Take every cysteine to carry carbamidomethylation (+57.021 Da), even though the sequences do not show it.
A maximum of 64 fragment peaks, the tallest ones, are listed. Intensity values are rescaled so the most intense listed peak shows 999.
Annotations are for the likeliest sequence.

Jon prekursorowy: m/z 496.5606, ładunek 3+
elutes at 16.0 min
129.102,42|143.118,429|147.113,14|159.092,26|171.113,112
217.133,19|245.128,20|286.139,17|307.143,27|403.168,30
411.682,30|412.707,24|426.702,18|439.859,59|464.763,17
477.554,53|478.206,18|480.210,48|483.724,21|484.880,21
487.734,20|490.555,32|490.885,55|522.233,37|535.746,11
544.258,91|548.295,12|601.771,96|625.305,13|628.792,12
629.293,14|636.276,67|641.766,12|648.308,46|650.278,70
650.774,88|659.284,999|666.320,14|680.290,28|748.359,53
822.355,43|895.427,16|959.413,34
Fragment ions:
y1	147.11
y2	307.14
y4	522.23
y5	636.28
y6	822.36
y6++	411.68
y7	959.41
y7++	480.21
y8++	544.26
y9++	601.77
y10++	659.28
y10+++	439.86
y11+++	477.55
b2	171.11
b3	286.14
b6	666.32
b7++	426.70
b8++	483.72
y1-H2O	129.10
y6-NH3++	403.17
y8-NH3++	535.75
y10-H2O++	650.28
y10-NH3++	650.77
b6-H2O	648.31
a2	143.12
p-H2O+++	490.56
p-NH3+++	490.89
imm. W	159.09
Top hit: GIDDKHWNSQCK [confident]
Modifications: only the fixed ones
Measured neutral mass: 1486.660 Da
Order taken from the database: S9-Q10

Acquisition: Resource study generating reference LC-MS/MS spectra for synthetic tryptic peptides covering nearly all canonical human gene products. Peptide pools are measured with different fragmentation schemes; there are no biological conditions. Sample conditions: run type: standard. Tandem mass spectra were obtained by HCD. Material: synthetic peptides.